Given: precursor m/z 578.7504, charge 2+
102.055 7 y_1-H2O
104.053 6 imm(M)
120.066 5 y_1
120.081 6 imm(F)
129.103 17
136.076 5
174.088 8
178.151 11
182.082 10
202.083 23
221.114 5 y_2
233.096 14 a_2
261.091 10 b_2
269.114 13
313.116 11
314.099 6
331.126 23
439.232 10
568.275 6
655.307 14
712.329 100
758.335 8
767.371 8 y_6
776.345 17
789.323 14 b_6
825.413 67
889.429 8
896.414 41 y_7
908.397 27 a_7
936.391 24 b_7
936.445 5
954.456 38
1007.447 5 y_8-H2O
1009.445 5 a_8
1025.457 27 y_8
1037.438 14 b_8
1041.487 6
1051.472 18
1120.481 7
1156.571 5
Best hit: MEEERNFTT
Probability: 0.99
Cleavages seen: 6 of 8; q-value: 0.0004; Source protein: Heat shock 70 kDa protein 4 (HSPA4, P34932); Residues the ladder does not order: E4-N6
Likely also present: NSELGSETRY [z=2] - y_1 = 182.08, b_2 = 202.08, b_3 = 331.13, y_3 = 439.23, y_4 = 568.28, y_5 = 655.31, y_6 = 712.33, y_7 = 825.41, y_8 = 954.46, y_9 = 1041.49

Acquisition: Organism: Homo sapiens. Sample details: strain: HCT116; material: colon cancer cells. The samples were not digested with a protease. Instrument: Orbitrap Fusion Lumos.